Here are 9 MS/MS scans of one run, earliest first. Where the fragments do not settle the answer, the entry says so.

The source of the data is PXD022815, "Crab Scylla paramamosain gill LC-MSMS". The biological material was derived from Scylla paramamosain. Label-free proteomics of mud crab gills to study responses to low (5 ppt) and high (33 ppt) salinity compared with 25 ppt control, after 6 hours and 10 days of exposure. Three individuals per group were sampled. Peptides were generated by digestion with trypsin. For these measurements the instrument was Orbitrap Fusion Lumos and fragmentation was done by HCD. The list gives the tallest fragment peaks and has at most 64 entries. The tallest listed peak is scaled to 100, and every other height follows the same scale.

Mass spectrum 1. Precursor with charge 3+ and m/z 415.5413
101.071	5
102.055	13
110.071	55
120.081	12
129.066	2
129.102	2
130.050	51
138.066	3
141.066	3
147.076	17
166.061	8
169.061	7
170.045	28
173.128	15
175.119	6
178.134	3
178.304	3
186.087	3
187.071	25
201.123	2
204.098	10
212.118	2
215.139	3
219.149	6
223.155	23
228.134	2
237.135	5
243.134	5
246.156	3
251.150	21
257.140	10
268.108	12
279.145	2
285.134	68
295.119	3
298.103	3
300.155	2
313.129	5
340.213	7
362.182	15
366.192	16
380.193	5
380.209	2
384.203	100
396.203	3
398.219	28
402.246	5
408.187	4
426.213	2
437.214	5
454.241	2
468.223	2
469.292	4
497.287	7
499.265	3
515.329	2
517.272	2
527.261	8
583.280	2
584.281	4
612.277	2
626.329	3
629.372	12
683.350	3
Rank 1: unidentified

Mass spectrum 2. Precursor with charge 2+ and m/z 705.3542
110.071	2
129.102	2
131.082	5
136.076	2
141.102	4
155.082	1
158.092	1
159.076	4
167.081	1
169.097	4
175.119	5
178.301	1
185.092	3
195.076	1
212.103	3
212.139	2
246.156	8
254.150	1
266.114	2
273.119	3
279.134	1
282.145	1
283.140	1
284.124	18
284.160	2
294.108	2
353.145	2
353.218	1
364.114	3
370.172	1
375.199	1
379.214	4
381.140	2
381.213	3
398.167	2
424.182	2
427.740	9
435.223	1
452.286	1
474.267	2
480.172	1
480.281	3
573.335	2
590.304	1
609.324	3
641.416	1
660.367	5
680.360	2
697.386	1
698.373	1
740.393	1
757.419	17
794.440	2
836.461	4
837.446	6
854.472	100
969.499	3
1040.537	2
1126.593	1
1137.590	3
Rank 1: SANPADPPSVVEAR (almost certain, 99%)
Precursor mass error: -0.6 ppm; From protein: Lysosomal Pro-X carboxypeptidase (O3P69_016575, A0AAW0SXZ5); Organism: Scylla paramamosain; Order not shown by the fragments: S1-A2
Interpreted peaks: 854.472: y8, 284.124: int(PAD), 757.419: y7, 427.740: y8²⁺, 246.156: y2, 837.446: y8-NH3, 660.367: y6, 175.119: y1, 131.082: a2, 836.461: y8-H2O, 159.076: b2, 141.102: int(PA-CO), 169.097: int(PA), 379.214: y7²⁺, 969.499: y9, 480.281: int(PPSVV), 273.119: b3, 381.213: int(PPSV), 185.092: int(PS), 609.324: int(PPSVVE), 212.103: int(NP), 1137.590: y11, 398.167: int(NPAD), 474.267: y4, 424.182: b5-NH3, 573.335: y5, 1040.537: y10, 284.160: int(PSV), 353.145: b4-NH3, 370.172: b4, 282.145: int(PPS), 375.199: y3, 158.092: y1-NH3, 283.140: int(ANP), 167.081: int(PS-H2O), 740.393: y7-NH3

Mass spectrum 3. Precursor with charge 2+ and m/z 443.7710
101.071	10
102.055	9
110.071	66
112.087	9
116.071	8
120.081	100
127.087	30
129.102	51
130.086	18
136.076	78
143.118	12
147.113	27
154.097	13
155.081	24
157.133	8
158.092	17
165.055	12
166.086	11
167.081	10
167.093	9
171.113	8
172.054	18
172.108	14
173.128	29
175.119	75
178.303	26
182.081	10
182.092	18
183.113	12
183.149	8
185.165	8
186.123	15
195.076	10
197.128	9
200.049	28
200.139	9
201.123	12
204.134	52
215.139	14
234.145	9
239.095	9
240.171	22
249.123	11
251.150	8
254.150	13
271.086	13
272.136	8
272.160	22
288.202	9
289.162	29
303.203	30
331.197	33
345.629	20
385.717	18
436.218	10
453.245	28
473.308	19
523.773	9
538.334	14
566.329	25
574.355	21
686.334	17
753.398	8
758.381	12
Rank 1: QALTGLVGK (almost certain, 99%)
Precursor mass error: -1.0 ppm; From protein: Trifunctional enzyme subunit beta, mitochondrial (O3P69_006946, A0AAW0U3G7); Organism: Scylla paramamosain; Order not shown by the fragments: Q1-L3, G5-L6
Interpreted peaks: 204.134: y2, 129.102: y1-H2O, 303.203: y3, 453.245: b5-H2O, 147.113: y1, 566.329: b6-H2O, 574.355: y6, 473.308: y5, 130.086: y1-NH3, 182.092: b2-H2O, 186.123: y2-H2O, 172.108: a2, 101.071: a1

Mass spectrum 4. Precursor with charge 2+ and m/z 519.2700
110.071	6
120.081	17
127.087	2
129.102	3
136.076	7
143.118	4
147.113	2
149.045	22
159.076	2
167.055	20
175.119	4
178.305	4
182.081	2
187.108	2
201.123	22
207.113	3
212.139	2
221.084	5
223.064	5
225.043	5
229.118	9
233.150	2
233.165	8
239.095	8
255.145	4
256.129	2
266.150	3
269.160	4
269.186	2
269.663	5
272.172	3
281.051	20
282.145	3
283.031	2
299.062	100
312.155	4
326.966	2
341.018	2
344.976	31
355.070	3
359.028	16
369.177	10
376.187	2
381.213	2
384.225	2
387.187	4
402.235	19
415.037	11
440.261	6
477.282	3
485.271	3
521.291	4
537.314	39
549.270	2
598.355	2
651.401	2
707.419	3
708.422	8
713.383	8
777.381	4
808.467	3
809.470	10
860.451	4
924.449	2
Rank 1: LFDIM[+15.9949]PGTK (highly likely, 90%)
Precursor mass error: -0.8 ppm; From protein: MICOS complex subunit MIC13 (O3P69_016338, A0AAW0TFM3); Organism: Scylla paramamosain; Order not shown by the fragments: P6-T8
Interpreted peaks: 402.235: y4, 120.081: immonium F, 233.165: a2, 713.383: y7-CH4SO, 777.381: y7, 860.451: y8-CH4SO, 129.102: y1-H2O, 485.271: y5-CH4SO, 376.187: b3, 924.449: y8, 598.355: y6-CH4SO, 147.113: y1, 384.225: y4-H2O, 549.270: y5

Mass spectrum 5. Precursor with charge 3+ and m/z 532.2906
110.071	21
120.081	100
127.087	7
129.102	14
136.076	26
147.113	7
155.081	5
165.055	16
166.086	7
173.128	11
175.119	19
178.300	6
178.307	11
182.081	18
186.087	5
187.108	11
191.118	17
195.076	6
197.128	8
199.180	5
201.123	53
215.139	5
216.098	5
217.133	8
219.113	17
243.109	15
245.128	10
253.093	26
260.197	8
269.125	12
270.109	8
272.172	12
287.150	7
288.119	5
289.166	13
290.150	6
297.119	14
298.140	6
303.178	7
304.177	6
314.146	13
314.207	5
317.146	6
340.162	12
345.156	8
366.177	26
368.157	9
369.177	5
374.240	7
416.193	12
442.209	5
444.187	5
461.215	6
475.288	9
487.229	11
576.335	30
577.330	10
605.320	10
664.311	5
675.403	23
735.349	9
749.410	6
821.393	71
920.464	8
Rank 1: FRGPFTDVVTSQLK (almost certain, 99%)
Precursor mass error: -1.0 ppm; From protein: MSP domain-containing protein (O3P69_018626, A0AAW0T2V0); Organism: Scylla paramamosain; Order not shown by the fragments: F1-R2, G3-F5, T6-D7, S11-Q12
Interpreted peaks: 120.081: immonium F, 821.393: b7, 576.335: y5, 675.403: y6, 129.102: y1-H2O, 605.320: b5, 475.288: y4, 920.464: b8, 260.197: y2, 147.113: y1, 287.150: b2-NH3, 317.146: int(TSQ), 304.177: b2

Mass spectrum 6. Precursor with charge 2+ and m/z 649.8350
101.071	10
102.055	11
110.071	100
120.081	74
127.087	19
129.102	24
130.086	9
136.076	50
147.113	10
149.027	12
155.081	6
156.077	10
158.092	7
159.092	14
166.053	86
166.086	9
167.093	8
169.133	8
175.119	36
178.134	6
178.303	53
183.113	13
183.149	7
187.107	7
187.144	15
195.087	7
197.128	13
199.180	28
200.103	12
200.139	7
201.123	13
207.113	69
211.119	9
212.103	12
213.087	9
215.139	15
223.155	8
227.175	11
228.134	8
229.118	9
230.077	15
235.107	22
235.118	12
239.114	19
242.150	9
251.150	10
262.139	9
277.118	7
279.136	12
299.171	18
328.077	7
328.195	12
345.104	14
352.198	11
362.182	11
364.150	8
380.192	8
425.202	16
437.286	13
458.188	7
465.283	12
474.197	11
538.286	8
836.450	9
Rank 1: SFEVAQVIYDK (highly likely, 90%)
Precursor mass error: +0.0 ppm; Order not shown by the fragments: S1-F2, A5-V7
Interpreted peaks: 120.081: immonium F, 207.113: a2, 136.076: immonium Y, 129.102: y1-H2O, 235.107: b2, 299.171: int(VAQ), 425.202: y3, 102.055: immonium E, 101.071: immonium Q, 147.113: y1, 262.139: y2, 836.450: y7, 130.086: y1-NH3, 364.150: b3, 538.286: y4

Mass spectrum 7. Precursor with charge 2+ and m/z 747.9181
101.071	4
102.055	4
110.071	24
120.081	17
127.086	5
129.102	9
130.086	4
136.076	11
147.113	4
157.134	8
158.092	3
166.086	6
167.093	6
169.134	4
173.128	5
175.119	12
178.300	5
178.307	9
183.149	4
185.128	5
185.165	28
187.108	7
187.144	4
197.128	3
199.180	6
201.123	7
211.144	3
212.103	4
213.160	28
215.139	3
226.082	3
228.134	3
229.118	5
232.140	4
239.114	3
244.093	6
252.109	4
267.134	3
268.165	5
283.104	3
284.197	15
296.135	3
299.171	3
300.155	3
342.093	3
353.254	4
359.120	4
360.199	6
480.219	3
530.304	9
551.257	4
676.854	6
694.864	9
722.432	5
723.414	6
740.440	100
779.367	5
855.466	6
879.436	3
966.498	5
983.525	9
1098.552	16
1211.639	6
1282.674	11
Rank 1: VIAIDQDPLGIQGR (almost certain, 99%)
Precursor mass error: +1.0 ppm; From protein: Alpha-galactosidase (O3P69_017848, A0AAW0TGC2); Organism: Scylla paramamosain; Order not shown by the fragments: V1-I2, P8-L9, G10-I11
Interpreted peaks: 740.440: y7, 213.160: b2, 185.165: a2, 1098.552: y10, 284.197: b3, 175.119: y1, 1282.674: y12, 983.525: y9, 530.304: y5, 157.134: int(IA-CO), 201.123: int(ID-CO), 244.093: int(DQ), 1211.639: y11, 723.414: y7-NH3, 855.466: y8, 360.199: y3, 185.128: int(IA), 966.498: y9-NH3, 229.118: int(ID), 268.165: int(PLG), 183.149: int(PL-CO), 232.140: y2, 359.120: int(DQD), 101.071: immonium Q, 300.155: int(AID), 211.144: int(PL), 158.092: y1-NH3, 299.171: int(GIQ)

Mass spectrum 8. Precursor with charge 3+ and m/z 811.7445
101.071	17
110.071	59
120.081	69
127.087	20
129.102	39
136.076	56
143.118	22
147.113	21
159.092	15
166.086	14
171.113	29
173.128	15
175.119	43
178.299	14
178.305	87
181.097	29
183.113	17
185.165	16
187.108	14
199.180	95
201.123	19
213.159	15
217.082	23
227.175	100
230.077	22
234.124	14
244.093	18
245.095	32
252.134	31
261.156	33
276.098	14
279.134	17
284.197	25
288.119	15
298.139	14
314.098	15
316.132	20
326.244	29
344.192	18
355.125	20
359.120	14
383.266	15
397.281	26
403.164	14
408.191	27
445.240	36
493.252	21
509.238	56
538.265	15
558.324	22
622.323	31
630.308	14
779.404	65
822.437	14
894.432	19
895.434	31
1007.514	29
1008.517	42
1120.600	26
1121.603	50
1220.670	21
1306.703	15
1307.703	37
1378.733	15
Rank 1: LLVAVTDAQQDVNDESIITM[+15.9949]NK (highly likely, 90%)
Precursor mass error: +0.5 ppm; Order not shown by the fragments: V5-E15, S16-I17
Interpreted peaks: 227.175: b2, 199.180: a2, 509.238: y4, 129.102: y1-H2O, 445.240: y4-CH4SO, 261.156: y2, 622.323: y5, 326.244: b3, 408.191: y3, 397.281: b4, 284.197: int(LVA), 558.324: y5-CH4SO, 147.113: y1, 344.192: y3-CH4SO, 101.071: immonium Q, 288.119: int(TDA), 383.266: int(LVAV), 822.437: y7, 359.120: int(NDE)

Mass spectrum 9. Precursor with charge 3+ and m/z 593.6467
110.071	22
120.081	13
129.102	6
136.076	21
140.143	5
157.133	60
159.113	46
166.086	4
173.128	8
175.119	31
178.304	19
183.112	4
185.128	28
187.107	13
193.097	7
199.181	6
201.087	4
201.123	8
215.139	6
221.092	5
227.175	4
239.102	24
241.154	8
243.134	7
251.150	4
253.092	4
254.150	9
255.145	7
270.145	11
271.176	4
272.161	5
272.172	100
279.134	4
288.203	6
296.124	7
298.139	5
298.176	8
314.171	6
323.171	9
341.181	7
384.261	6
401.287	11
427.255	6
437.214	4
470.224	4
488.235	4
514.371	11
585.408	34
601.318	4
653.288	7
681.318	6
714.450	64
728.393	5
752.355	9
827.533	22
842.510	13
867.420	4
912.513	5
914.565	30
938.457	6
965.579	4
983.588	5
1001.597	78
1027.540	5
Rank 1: SVVSELHDAILEVDPR (highly likely, 85%)
Precursor mass error: -1.5 ppm; From protein: DUF3456 domain-containing protein (O3P69_006557, A0AAW0U7W2); Organism: Scylla paramamosain; Order not shown by the fragments: S1-V2, V3-H7, L11-D14
Interpreted peaks: 272.172: y2, 159.113: a2, 175.119: y1, 110.071: immonium H, 187.107: b2, 255.145: y2-NH3, 938.457: b9, 427.255: int(AILE), 912.513: y8, 728.393: y6, 1027.540: y9, 867.420: b8, 437.214: int(LHDA)
Probably mixed in: ALSSIEAILIR (2+), giving 185.128: b2, 272.161: b3, 288.203: y2, 401.287: y3, 514.371: y4, 585.408: y5, 601.318: b6, 714.450: y6, 827.533: y7, 914.565: y8, 1001.597: y9